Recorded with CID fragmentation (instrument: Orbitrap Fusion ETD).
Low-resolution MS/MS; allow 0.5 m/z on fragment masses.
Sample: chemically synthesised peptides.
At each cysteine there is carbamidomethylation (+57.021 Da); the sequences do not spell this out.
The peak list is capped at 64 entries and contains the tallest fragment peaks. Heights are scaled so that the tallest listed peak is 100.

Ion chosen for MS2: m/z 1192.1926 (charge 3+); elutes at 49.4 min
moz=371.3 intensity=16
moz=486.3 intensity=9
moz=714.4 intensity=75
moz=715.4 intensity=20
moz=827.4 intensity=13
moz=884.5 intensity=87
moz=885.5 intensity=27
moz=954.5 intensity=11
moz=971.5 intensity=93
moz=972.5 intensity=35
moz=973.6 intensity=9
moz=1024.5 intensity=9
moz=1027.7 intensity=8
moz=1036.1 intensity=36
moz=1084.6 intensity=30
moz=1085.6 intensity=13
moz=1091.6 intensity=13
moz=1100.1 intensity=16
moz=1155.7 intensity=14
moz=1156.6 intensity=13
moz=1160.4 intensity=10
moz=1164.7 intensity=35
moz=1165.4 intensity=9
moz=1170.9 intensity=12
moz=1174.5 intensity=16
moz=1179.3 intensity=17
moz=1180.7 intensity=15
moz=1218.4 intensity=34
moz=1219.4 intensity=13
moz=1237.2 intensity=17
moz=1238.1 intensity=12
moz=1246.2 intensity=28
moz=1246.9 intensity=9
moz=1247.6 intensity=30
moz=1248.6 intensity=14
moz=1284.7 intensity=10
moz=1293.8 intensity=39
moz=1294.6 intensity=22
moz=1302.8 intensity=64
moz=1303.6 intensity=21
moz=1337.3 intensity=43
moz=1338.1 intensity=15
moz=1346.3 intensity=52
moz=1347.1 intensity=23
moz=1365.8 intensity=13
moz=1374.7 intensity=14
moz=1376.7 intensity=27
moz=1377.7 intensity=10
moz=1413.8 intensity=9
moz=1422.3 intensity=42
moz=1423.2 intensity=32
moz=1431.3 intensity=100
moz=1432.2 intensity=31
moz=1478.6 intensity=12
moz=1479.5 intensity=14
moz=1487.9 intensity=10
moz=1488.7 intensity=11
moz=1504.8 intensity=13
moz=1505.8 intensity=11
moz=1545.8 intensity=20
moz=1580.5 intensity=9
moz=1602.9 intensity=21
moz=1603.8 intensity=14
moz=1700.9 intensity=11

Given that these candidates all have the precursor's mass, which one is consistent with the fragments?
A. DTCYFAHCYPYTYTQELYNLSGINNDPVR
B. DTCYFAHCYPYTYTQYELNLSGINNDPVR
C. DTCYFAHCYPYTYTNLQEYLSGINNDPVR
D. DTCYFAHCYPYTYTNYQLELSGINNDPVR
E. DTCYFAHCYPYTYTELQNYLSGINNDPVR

DTCYFAHCYPYTYTNLQEYLSGINNDPVR (C).

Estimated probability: 0.99
Explained peaks: 371.3 y_3, 486.3 y_4, 714.4 y_6, 827.4 y_7, 884.5 y_8, 971.5 y_9, 1084.6 y_10, 1247.6 y_11, 1376.7 y_12, 1504.8 y_13, 1179.3 y_20++, 1218.4 b_9, 1478.6 b_11, 1036.1 b_16++, 1100.1 b_17++, 1164.7 b_18++, 1246.2 b_19++, 1302.8 b_20++, 1346.3 b_21++, 1374.7 b_22++, 1431.3 b_23++, 1602.9 b_26++, 1700.9 b_28++, 1337.3 b_21-H2O++, 1422.3 b_23-H2O++, 715.4 y_6 M+1, 885.5 y_8 M+1, 972.5 y_9 M+1, 1085.6 y_10 M+1, 1219.4 b_9 M+1, 1248.6 y_11 M+1, 1377.7 y_12 M+1, 1505.8 y_13 M+1